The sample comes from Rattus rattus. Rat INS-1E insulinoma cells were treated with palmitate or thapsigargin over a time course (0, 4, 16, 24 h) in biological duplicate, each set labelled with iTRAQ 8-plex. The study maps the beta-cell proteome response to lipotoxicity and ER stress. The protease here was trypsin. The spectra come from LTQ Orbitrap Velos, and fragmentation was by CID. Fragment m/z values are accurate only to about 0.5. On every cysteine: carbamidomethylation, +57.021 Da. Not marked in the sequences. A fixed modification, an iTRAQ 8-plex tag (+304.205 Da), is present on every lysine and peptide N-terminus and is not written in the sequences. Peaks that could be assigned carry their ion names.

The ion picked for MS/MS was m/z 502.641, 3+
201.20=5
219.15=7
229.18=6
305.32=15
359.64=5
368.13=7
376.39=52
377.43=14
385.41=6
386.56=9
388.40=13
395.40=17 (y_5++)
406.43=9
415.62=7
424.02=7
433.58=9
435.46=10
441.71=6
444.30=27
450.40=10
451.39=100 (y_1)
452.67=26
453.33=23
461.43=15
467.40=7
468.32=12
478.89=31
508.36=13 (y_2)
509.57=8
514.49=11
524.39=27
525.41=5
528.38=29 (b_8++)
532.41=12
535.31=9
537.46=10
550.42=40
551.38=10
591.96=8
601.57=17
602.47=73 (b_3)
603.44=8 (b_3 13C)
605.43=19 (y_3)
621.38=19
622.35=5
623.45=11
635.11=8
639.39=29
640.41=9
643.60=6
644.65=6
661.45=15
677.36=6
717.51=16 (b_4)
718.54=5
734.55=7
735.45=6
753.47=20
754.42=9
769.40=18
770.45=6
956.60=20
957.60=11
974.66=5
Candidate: LSPDAIPGK (favoured)